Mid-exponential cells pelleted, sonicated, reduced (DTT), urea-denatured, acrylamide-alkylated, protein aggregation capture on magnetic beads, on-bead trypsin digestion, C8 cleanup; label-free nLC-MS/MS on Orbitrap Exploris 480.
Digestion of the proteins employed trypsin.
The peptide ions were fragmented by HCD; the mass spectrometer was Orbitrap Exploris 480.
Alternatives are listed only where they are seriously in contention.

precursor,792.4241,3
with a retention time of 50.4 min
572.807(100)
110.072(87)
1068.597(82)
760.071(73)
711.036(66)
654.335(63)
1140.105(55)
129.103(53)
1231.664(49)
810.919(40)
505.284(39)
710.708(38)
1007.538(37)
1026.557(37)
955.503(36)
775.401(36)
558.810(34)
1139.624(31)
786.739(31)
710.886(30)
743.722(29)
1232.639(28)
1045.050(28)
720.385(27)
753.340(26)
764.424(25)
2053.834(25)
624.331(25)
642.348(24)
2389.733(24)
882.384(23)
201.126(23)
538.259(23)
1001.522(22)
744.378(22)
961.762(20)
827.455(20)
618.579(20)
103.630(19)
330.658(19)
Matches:
1) PPEVDLIATAHYLEALHMQVK (very strong)
Modified residues: none
Calculated monoisotopic mass: 2374.2355 Da
Intensity explained: 64%
Cleavages seen: 14 of 20
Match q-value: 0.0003
From protein: Periplasmic [NiFe] hydrogenase large subunit (C3Y92_13770, A0A4V0YR16)
Location: 194-214
Termini: one end was not made by the enzyme
Fragment assignments: 505.284 y4+ | 642.348 y5+ +H | 955.503 y8+ +EAL | 1068.597 y9+ +L | 1231.664 y10+ +Y | 720.385 y12++ +AH | 1026.557 y18++ | 1139.624 y20++ +PE | 760.071 y20+++ | 538.259 b5+ | 764.424 b7+ +LI | 1007.538 b10+ +ATA | 572.807 b11++ +H | 654.335 b12++ +Y | 710.886 b13++ +L | 775.401 b14++ +E | 810.919 b15++ +A | 1001.522 b18++ +LHM | 129.103 y1-H2O+ | 786.739 precursor-NH3+++ | 110.072 immonium H